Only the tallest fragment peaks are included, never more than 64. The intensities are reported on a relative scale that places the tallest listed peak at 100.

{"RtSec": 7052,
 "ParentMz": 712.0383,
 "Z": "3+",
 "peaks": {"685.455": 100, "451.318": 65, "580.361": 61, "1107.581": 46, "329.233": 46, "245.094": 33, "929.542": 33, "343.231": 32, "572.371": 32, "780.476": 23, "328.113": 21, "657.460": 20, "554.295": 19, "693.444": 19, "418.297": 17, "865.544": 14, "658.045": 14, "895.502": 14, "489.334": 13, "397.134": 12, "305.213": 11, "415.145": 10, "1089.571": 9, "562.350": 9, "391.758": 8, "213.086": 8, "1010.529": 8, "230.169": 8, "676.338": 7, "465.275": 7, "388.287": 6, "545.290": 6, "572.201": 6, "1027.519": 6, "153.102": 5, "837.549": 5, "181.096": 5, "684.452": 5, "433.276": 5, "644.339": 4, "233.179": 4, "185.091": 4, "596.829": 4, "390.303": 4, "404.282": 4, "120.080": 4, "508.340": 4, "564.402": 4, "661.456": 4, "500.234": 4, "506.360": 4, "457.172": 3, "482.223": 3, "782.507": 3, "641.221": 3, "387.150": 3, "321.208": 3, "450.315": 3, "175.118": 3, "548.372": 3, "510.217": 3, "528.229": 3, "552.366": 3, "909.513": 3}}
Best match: (+304.21)-LAT(+79.97)LPM(+15.99)PDDSLEK(+304.21) [99%]
Elemental formula: C78[13C]14H155N16[15N]4O32PS; Calculated monoisotopic mass: 2133.0926 Da; Mass error: +0.2 ppm; Bond coverage: 10 of 12; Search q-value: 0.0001; Order taken from the database: T3-L4, P5-M6
Marked peaks: [(185.091, "internal-PD-CO"), (213.086, "internal-PD"), (245.094, "internal-PM(+15.99)"), (305.213, "intact tag"), (328.113, "internal-PDD"), (390.303, "a1"), (415.145, "internal-PDDS"), (418.297, "b1"), (451.318, "y1"), (457.172, "internal-PM(+15.99)PD"), (489.334, "b2"), (528.229, "internal-PDDSL"), (545.290, "y7-H2O++"), (554.295, "y7++"), (562.350, "y2-H2O"), (572.201, "internal-PM(+15.99)PDD"), (572.371, "b3-H3PO4"), (580.361, "y2"), (644.339, "y9-CH4SO++"), (676.338, "y9++"), (685.455, "b4-H3PO4"), (693.444, "y3"), (780.476, "y4"), (782.507, "b5-H3PO4"), (895.502, "y5"), (929.542, "b6-H3PO4"), (1010.529, "y6"), (1027.519, "b6"), (1089.571, "y7-H2O"), (1107.581, "y7")]

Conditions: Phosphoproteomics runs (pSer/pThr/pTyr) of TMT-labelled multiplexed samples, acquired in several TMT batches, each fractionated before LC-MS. Conditions of this sample: fraction: 1. Peptides were generated by digestion with trypsin. Note that fragmentation was by HCD.